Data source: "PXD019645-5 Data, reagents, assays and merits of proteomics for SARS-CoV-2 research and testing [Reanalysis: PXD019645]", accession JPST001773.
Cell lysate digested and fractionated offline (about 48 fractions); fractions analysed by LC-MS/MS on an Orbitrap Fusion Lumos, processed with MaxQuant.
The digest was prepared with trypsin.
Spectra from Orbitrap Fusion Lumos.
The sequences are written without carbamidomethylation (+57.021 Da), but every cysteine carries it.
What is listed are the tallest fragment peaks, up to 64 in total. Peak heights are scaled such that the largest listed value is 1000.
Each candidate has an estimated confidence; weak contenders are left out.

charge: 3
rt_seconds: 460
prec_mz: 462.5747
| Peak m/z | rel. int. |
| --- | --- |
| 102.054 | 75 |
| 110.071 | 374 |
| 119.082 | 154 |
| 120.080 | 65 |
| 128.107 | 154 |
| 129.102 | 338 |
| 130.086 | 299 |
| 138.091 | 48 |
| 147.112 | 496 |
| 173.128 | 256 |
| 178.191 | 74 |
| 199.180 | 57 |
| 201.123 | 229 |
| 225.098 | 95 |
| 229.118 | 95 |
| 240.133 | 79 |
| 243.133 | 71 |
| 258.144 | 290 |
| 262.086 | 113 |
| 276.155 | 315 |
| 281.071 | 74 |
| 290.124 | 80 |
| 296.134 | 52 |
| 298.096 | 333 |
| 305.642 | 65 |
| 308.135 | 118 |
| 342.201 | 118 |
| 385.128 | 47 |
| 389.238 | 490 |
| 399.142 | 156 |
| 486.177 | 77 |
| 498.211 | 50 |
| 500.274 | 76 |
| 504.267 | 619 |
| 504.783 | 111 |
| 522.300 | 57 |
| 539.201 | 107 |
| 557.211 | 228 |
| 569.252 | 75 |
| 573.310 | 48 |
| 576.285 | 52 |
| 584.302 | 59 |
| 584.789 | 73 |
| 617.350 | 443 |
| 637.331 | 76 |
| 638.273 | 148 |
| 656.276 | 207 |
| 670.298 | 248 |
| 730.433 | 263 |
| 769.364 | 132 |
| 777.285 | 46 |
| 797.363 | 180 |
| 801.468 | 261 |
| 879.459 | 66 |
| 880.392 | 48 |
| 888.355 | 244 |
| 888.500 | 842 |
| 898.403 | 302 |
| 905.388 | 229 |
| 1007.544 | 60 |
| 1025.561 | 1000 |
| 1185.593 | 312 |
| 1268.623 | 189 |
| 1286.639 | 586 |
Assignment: VTCHSALLDLEK (99%)
PTMs: only the fixed ones
Calculated monoisotopic mass: 1384.7021 Da
Mass error: +0.2 ppm
Matched intensity: 75%
Bonds covered: 11 of 11
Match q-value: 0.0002
Order not shown by the fragments: none
Fragment matches: [(1025.561, "y9"), (888.500, "y8"), (504.267, "y4"), (1286.639, "y11"), (147.112, "y1"), (389.238, "y3"), (617.350, "y5"), (110.071, "immonium H"), (129.102, "y1-H2O"), (298.096, "internal-CH"), (276.155, "y2"), (1185.593, "y10"), (130.086, "y1-NH3"), (258.144, "y2-H2O"), (730.433, "y6"), (801.468, "y7"), (173.128, "a2"), (201.123, "b2"), (656.276, "b6"), (1268.623, "y11-H2O"), (399.142, "internal-TCH"), (638.273, "b6-H2O"), (769.364, "b7"), (342.201, "internal-LLD"), (262.086, "internal-TC"), (225.098, "internal-HS"), (229.118, "internal-LD"), (486.177, "internal-TCHS"), (102.054, "immonium E"), (584.789, "y10-NH3^2"), (243.133, "internal-LE"), (1007.544, "y9-H2O"), (296.134, "internal-HSA"), (498.211, "b4"), (385.128, "internal-CHS")]